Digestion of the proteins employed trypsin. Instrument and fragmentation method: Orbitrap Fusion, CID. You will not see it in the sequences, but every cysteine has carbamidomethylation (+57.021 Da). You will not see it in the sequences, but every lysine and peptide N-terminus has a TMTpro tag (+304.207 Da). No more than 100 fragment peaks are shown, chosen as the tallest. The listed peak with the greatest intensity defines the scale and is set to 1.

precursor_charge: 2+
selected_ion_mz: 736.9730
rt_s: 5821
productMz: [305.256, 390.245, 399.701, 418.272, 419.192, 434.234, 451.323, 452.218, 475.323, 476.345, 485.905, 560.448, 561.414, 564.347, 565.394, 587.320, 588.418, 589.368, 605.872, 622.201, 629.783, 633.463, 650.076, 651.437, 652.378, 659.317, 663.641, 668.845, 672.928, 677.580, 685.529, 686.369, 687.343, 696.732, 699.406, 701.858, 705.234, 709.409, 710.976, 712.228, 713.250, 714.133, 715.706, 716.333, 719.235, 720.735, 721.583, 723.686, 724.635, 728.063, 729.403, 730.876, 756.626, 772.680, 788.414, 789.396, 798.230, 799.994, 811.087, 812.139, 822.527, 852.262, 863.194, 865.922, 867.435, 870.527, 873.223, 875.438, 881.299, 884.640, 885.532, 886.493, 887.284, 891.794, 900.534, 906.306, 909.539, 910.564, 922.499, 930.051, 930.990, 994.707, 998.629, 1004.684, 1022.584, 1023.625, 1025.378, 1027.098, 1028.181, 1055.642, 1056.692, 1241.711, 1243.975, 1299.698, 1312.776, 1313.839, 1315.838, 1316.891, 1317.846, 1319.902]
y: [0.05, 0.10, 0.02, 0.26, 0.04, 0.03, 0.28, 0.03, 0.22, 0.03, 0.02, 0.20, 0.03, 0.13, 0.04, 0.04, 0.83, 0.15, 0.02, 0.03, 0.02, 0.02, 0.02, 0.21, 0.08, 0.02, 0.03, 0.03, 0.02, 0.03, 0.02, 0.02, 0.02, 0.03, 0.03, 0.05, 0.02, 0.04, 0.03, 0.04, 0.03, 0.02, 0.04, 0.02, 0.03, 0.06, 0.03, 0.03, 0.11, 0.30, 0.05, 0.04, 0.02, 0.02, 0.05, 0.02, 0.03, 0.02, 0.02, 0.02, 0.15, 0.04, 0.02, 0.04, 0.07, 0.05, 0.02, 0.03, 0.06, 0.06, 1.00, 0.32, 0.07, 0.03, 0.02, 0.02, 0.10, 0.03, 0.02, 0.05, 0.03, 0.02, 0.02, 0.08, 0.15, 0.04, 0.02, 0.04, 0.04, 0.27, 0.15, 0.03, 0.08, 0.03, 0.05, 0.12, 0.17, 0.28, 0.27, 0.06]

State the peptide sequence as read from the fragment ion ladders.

Neutral mass 1471.931 Da (precursor m/z 736.9730, 2+).

y series, reading in from the C-terminus, initial value water plus a proton (19.018):
y1 451.323: +432.305 = K(+304.21)
y3 651.437: +200.114 = a gap (could be L/I + S, or T + V, in either order)
y5 885.532: +234.095 = a gap (could be A + Y, or F + S, or H + P, in either order)
y6 998.629: +113.097 = L/I
y7 1055.642: +57.013 = G
Spacing between the final y ion and MH+: 417.30 = L/I with the terminal +304.21

b ladder as read from the N-terminus, with a proton (1.007) as the base:
b2 475.323: +474.316 = a gap (could be A + V, or G + L/I, after taking off the terminal +304.21, in either order)
b3 588.418: +113.095 = L/I
b5 822.527: +234.109 = a gap (could be A + Y, or F + S, or H + P, in either order)
b6 909.539: +87.012 = S
Beyond the last b ion, up to the whole peptide (MH+, less water): 545.39 = a gap (could be K(+304.21) + L/I, in either order)

Joining the ladders at b 909.539 and y 451.323: 113.08 = L/I

Result: LGL(234.109 Da)SLK, incomplete where a mass is shown. Any L could be I.

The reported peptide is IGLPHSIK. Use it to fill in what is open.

Gap 234.109 -> PH (234.112)
The whole peptide comes to 1471.937 Da, against 1471.931 measured.

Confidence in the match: 99%
Assignments:
* 451.323 = y1
* 651.437 = y3
* 885.532 = y5
* 998.629 = y6
* 1055.642 = y7
* 475.323 = b2
* 588.418 = b3
* 822.527 = b5
* 909.539 = b6